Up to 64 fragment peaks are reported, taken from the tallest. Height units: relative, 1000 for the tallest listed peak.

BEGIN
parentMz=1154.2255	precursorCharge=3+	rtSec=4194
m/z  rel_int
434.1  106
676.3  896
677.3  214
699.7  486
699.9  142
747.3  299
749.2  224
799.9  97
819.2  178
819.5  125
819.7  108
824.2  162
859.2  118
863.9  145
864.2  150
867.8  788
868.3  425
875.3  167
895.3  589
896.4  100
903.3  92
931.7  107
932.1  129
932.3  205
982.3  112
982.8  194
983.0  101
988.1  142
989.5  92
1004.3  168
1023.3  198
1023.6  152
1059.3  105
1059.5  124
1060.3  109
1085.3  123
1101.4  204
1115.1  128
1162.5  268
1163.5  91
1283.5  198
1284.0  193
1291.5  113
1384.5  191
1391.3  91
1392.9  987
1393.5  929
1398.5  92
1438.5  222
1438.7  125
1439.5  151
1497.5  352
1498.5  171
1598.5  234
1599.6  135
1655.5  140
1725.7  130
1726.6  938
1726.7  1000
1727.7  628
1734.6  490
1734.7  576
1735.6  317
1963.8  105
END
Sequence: (tmtpro)-EFQDAPYNEVTGAPAQFEGTEQAPFLGSR
Confidence in the match: firm, 99%
Monoisotopic mass: 3459.6544 Da
Precursor error: +0.1 ppm
Taxon: Homo sapiens
Observed mass: 3459.655 Da
Order not shown by the fragments: F2-D4, P6-E9, A15-Q16, G19-T20, P24-R29
Annotation:
* 434.1 = b1
* 676.3 = y6
* 677.3 = y6 isotope
* 699.7 = b9++
* 747.3 = y7
* 799.9 = b11++
* 819.2 = y15++
* 824.2 = b4
* 863.9 = b13++
* 867.8 = y16++
* 875.3 = y8
* 895.3 = b5
* 896.4 = b5 isotope
* 903.3 = y17++ or b14-H2O++
* 932.3 = y18++
* 982.8 = y19++
* 1004.3 = y9
* 1085.3 = b17++
* 1162.5 = y11
* 1163.5 = y11 isotope
* 1283.5 = y24++
* 1291.5 = y12
* 1392.9 = b23++
* 1398.5 = b9
* 1438.5 = y13
* 1497.5 = b10
* 1498.5 = b10 isotope
* 1598.5 = b11
* 1599.6 = b11 isotope
* 1655.5 = b12
* 1726.7 = b13
* 1727.7 = b13 isotope
* 1734.7 = y16
* 1735.6 = y16 isotope
* 1963.8 = y19

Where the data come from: The sample is from Homo sapiens. Sample conditions: material: pluripotent stem cell chromatin; extract: anti-PCGF3+5 chromatin immunoprecipitation (RIME). The digesting enzyme was trypsin. Instrument used: Orbitrap Fusion Lumos. Fragmentation used: CID. The fragment scans are low resolution (about ±0.5 m/z).